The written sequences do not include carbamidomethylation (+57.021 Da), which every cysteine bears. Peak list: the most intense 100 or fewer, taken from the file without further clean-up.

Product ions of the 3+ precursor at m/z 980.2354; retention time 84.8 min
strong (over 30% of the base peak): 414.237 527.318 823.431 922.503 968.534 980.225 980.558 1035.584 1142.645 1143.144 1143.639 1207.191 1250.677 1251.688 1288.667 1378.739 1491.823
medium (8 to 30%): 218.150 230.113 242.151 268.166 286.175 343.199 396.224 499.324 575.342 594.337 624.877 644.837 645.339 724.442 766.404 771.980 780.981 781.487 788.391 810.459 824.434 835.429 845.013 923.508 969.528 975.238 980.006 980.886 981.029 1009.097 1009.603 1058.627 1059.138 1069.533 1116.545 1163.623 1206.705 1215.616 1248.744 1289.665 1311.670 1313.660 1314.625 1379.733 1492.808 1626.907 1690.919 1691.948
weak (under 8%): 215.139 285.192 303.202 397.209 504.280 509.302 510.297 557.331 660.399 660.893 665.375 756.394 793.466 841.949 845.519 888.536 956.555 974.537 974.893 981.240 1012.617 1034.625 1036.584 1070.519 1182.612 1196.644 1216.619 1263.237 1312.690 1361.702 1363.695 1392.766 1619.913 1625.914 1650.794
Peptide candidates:
- ALTQLKPFIHVAKLQSQLVGYVTVER (prob. 0.99)
PTMs: none | Molecular formula: C136H224N36O36 | Mass error: +1.4 ppm | Cleavages seen: 18 of 25 | Source protein: Acetyltransferase, GNAT family (MXAN_6704, Q1CXQ2)
Identified fragments: y20 2+ = 1142.645, y20 2+ iso1 = 1143.144, y7 = 823.431, y11 = 1250.677, y12 = 1378.739, y8 = 922.503, y13 = 1491.823, b5 = 527.318, y9 = 1035.584, y20 2+ iso2 = 1143.639, y11 iso1 = 1251.688, b4 = 414.237, y21 2+ = 1206.705, internal TQ = 230.113, y12 iso1 = 1379.733, y7 iso1 = 824.434, y15 = 1690.919, b15 2+ = 845.013, b14 2+ = 780.981, internal LTQ = 343.199, b4-H2O = 396.224, b13 2+ = 724.442, b10 2+ = 575.342, b19 2+ = 1058.627, b18 2+ iso1 = 1009.603, b11 = 1248.744, y10 = 1163.623, b14-H2O 2+ = 771.980, internal PFIHV = 594.337, b14 2+ iso1 = 781.487, y8 iso1 = 923.508, y14 2+ = 810.459, b3-H2O = 268.166, a5 = 499.324, b11 2+ = 624.877, y6 = 766.404, b3 = 286.175, internal QL = 242.151, b18 2+ = 1009.097, y14 = 1619.913, y4 = 504.280, b9 = 1012.617, y12-NH3 = 1361.702, b16 2+ = 888.536, internal LT = 215.139, b15 2+ iso1 = 845.519, y9 iso1 = 1036.584, y22 2+ = 1263.237, b12 2+ = 660.399, b5-NH3 = 510.297, b4-NH3 = 397.209, internal PFIHVA = 665.375, y25 3+ = 956.555, b5-H2O = 509.302
Looks chimeric with: KVSEIELSDDVFGTEPNAHLFYEVAK (3+, m/z 979.82): y2 = 218.150, b5 = 557.331, y6 = 756.394, b10 = 1116.545, b11 = 1215.616, y11 = 1288.667

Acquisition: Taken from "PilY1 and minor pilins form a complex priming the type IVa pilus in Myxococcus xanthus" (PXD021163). The sample analysed here came from Myxococcus xanthus DK 1622. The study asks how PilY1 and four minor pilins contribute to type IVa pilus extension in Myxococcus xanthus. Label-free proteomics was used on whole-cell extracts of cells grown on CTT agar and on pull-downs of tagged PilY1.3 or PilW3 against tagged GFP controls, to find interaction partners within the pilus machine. Recorded for this sample: strain: DK1622 derivative. Protease: trypsin. Instrument of acquisition: Q Exactive.